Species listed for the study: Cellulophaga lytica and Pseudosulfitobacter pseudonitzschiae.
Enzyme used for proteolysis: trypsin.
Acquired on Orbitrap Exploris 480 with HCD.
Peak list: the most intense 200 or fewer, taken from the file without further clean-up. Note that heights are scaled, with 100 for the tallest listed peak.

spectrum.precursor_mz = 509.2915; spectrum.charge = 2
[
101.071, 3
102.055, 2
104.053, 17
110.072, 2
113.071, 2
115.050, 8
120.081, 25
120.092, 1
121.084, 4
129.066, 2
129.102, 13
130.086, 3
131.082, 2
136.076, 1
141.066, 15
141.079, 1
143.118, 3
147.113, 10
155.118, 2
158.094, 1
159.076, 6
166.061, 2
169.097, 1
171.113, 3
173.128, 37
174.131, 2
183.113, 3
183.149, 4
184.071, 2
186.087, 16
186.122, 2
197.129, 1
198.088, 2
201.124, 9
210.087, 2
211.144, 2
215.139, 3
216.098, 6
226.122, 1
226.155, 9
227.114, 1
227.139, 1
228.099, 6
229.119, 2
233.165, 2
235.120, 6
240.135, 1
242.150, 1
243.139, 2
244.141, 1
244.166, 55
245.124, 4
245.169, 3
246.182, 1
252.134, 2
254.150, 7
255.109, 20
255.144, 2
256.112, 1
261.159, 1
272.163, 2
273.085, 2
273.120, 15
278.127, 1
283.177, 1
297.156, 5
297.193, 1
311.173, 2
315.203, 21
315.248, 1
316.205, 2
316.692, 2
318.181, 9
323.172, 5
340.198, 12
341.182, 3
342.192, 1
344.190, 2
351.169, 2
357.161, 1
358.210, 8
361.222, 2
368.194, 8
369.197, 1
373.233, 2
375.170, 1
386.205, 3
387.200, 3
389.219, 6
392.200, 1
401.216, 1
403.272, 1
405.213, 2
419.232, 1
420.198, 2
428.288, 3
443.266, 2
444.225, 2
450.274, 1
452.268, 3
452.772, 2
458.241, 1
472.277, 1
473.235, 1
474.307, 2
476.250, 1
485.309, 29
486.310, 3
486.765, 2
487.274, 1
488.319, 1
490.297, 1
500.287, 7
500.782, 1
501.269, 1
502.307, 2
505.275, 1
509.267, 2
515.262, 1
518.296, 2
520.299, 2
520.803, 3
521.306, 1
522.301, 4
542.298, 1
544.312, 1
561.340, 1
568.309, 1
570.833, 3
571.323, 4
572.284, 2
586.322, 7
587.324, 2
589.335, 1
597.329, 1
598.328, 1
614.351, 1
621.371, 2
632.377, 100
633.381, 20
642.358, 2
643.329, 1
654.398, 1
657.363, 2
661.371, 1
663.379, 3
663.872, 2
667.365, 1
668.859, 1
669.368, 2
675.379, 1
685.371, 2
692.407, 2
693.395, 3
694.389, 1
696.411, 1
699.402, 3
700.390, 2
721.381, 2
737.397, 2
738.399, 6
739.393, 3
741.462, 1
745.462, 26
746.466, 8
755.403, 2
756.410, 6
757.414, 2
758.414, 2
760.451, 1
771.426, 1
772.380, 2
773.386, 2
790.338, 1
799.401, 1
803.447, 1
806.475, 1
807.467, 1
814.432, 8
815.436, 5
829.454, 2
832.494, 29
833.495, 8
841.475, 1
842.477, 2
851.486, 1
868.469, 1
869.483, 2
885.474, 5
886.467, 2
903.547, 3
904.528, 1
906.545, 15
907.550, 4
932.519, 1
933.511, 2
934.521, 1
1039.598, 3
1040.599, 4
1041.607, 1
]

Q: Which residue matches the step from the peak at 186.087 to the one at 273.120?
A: The match is serine (S): gap 87.033, residue mass 87.032.

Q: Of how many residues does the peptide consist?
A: Number of residues: 11.

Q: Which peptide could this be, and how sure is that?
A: GGASIFGLAPK [very strong, 99%]

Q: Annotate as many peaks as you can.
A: 101.071 -> internal GA-28; 115.050 -> b2; 120.081 -> Imm-F; 121.084 -> Imm-F isotope; 129.066 -> internal GA; 129.102 -> y1-18; 130.086 -> y1-17; 131.082 -> internal AS-28; 141.066 -> internal AS-18; 143.118 -> internal GL-28; 147.113 -> y1; 158.094 -> a3; 159.076 -> internal AS; 169.097 -> internal AP; 171.113 -> internal GL; 173.128 -> internal SI-28; 174.131 -> internal SI-28 isotope; 183.113 -> internal SI-18; 186.087 -> b3; 198.088 -> internal GAS-18; 201.124 -> internal SI; 216.098 -> internal GAS; 226.155 -> y2-18; 227.139 -> y2-17; 233.165 -> internal IF-28; 242.150 -> internal GLA; 244.166 -> y2; 245.124 -> a4; 245.169 -> y2 isotope; 254.150 -> internal ASI-18; 255.109 -> b4-18; 256.112 -> b4-18 isotope; 261.159 -> internal IF; 272.163 -> internal ASI; 273.120 -> b4; 297.193 -> y3-18; 315.203 -> y3; 316.205 -> y3 isotope; 316.692 -> y6^2+; 318.181 -> internal IFG; 358.210 -> a5; 368.194 -> b5-18; 369.197 -> b5-18 isotope; 373.233 -> y7^2+; 386.205 -> b5; 389.219 -> internal FGLA; 405.213 -> internal SIFG; 419.232 -> internal ASIF; 428.288 -> y4; 443.266 -> y9-18^2+; 452.268 -> y9^2+; 452.772 -> y9^2+ isotope; 485.309 -> y5; 486.310 -> y5 isotope; 500.287 -> p-18^2+; 500.782 -> p-17^2+; 515.262 -> b6-18; 572.284 -> b7-18; 632.377 -> y6; 633.381 -> y6 isotope; 685.371 -> b8-18; 745.462 -> y7; 746.466 -> y7 isotope; 756.410 -> b9-18; 757.414 -> b9-18 isotope; 832.494 -> y8; 833.495 -> y8 isotope

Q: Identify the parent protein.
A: DEAD/DEAH box helicase domain protein (Celly_2930, F0RC83, Cellulophaga lytica), residues 35 to 45.

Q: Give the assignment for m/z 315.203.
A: m/z 315.203 is assigned as y3, that is, the last 3 residues (APK), charge 1+.

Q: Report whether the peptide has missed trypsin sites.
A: The peptide contains none.